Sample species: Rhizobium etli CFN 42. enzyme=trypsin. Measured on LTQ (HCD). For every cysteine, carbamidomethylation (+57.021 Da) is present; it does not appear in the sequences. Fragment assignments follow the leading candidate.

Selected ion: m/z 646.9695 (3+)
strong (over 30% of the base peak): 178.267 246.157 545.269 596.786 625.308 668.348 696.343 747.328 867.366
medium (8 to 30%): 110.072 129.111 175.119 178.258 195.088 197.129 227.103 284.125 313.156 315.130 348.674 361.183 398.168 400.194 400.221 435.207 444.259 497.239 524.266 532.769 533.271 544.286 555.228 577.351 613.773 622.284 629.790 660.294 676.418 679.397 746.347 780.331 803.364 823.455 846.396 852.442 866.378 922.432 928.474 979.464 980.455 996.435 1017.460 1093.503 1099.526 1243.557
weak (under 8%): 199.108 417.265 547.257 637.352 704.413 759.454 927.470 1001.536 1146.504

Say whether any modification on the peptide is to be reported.
Yes, the peptide carries deamidation on N17.

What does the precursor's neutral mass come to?
Applying (m/z − 1.00728) × 3 yields 1937.887 Da.

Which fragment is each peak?
175.12 y1 +R
246.16 y2 +A
361.18 y3 +N(deam)
545.27 y5 +PS
660.29 y6 +D
747.33 y7 +S
846.40 y8 +V
1017.46 y10 +GN
1146.50 y11 +E
1243.56 y12 +P
622.28 y12(2+)
400.19 b4
625.31 b6 +PQ
313.16 b6(2+)
696.34 b7 +A
348.67 b7(2+)
922.43 b9 +PE
979.46 b10 +G
1093.50 b11 +N
547.26 b11(2+)
596.79 b12(2+) +V
746.35 b15(2+) +SDP
613.77 y12-NH3(2+)
668.35 a7
199.11 internal PE-CO
227.10 internal PE
284.13 internal DAP
398.17 internal PEGN
497.24 internal PEGNV

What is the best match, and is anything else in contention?
RGDAPQAPEGNVSDPSN(deam)AR
Assignment confidence: 99%
Other contenders: -

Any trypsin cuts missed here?
Count: 1. Location: after R1.

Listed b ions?
b4, b6, b7, b9, b10, b11, b12 and b15.

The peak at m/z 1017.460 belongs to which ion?
The ion y10 accounts for m/z 1017.460: the last 10 residues (GNVSDPSNAR), charge 1+.